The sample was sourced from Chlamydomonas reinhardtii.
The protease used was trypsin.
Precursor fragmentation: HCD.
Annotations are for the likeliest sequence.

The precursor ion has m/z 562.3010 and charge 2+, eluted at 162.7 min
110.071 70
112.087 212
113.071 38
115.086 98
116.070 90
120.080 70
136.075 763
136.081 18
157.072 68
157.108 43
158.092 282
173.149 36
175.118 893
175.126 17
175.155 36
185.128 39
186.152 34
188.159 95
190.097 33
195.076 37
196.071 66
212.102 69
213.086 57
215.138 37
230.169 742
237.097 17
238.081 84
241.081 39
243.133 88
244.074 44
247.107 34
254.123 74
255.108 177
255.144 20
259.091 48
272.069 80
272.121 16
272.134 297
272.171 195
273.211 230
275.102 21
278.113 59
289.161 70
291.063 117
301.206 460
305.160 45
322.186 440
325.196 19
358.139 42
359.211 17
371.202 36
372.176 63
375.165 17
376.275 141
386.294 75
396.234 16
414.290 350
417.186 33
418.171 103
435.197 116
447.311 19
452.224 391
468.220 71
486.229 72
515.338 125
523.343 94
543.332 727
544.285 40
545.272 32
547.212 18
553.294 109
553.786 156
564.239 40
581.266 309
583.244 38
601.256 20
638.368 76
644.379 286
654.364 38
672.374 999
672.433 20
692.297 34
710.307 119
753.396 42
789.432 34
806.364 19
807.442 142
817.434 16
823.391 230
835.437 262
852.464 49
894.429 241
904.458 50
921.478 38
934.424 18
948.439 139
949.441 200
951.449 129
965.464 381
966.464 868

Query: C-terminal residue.
Arginine, i.e. R.

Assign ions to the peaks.
y1 +R = 175.118, y2 +N = 289.161, y3 +Y = 452.224, y4 +E = 581.266, y5 +E = 710.307, y6 +L = 823.391, b1 +[TMT6plex]-A = 301.206, b2 +L = 414.290, b3 +E = 543.332, b4 +E = 672.374, b5 +Y = 835.437, y1-H2O = 157.108, y1-NH3 = 158.092, y2-NH3 = 272.134, y3-NH3 = 435.197, y4-NH3 = 564.239, y5-H2O = 692.297, y6-NH3 = 806.364, b4-H2O = 654.364, a1 = 273.211, a2 = 386.294, a3 = 515.338, a4 = 644.379, a5 = 807.442, prec-H2O 2+ = 553.294, prec-NH3 2+ = 553.786, internal LE-CO = 215.138, internal EE-H2O = 241.081, internal LE = 243.133, internal EE = 259.091, internal YN = 278.113, internal LEE = 372.176, immonium R-NH3 = 112.087, immonium Y = 136.075, cleaved tag = 230.169

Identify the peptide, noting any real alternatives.
[TMT6plex]-ALEEYNR
Confidence in the match: high

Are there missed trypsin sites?
Missed sites: 0.

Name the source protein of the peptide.
Spermatogenesis-associated protein 17 (CHLRE_11g482300v5, A0A2K3D8V0), residues 79 to 85.

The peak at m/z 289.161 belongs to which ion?
The signal at m/z 289.161 is annotated y2: the last 2 residues (NR), charge 1+.

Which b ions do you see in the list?
b1, b2, b3, b4 and b5.